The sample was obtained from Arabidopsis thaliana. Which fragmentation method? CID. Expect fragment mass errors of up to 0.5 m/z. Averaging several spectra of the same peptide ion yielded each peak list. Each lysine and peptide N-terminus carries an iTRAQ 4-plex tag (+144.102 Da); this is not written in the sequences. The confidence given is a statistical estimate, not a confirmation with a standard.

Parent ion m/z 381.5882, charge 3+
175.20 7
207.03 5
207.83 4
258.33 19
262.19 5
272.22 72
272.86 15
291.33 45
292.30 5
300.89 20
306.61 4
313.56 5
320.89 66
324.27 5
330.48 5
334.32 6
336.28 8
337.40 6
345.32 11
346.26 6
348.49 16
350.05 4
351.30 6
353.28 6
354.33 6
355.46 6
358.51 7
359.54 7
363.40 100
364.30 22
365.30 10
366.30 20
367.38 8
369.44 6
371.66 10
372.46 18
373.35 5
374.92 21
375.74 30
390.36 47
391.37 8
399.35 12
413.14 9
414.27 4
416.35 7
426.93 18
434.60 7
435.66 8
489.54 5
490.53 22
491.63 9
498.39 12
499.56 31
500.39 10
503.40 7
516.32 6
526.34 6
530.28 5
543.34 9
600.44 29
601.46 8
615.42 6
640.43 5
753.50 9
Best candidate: RIEPLVK
P(correct): 99%
Other candidates: none in contention
Chemical formula: C47[13C]6H95N13[15N]2O12; Calculated monoisotopic mass: 1141.7427 Da
Fragment matches: b3 2+ (272.22), y1 (291.33), y4 2+ (300.89), b4 2+ (320.89), prec-H2O 3+ (375.74), y2 (390.36), y2 13C (391.37), b6 2+ (426.93), y3 (503.40), b3-NH3 (526.34), b3 (543.34), y4 (600.44), y4 13C (601.46), b4 (640.43), b5 (753.50)